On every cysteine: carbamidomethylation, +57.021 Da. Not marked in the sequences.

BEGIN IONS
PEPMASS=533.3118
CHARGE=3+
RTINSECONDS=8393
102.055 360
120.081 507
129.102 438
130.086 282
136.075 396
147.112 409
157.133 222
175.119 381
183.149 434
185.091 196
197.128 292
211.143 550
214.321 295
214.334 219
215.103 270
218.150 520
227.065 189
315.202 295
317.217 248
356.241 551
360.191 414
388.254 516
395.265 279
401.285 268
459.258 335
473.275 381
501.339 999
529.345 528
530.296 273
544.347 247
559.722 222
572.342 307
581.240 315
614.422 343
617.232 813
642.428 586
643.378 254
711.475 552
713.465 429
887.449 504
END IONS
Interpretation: LPVYVAEDPLLAVAK
Est. probability: 0.95
Modified residues: none
Formula: C76H124N16O21
Calculated mass: 1596.9127 Da
Error: +0.5 ppm
Residues the ladder does not order: L1-P2, V3-Y4, E7-D8
Fragment matches: 102.06 [immonium E], 129.10 [y1-H2O], 130.09 [y1-NH3], 136.08 [immonium Y], 147.11 [y1], 183.15 [a2], 197.13 [internal-PV], 211.14 [b2], 218.15 [y2], 317.22 [y3], 356.24 [y7++], 360.19 [internal-PVY], 388.25 [y4], 395.27 [internal-PLLA], 459.26 [internal-PVYV], 473.28 [b4], 501.34 [y5], 530.30 [internal-PVYVA], 544.35 [a5], 572.34 [b5], 614.42 [y6], 643.38 [b6], 711.48 [y7], 887.45 [b8]

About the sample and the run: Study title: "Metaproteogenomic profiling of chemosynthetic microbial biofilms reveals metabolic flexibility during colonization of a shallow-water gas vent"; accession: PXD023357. Sample details: organism: microbial mat metagenome (Epsilon- and Gammaproteobacteria); material: filamentous microbial biofilm; setting: shallow-water marine gas vent, about 3 m depth; extract: total protein, Laemmli buffer and urea, in-gel trypsin digest; method: label-free nanoLC-MS/MS, C18, Q Exactive HF, data-dependent acquisition. The protein sample was treated with trypsin for digestion.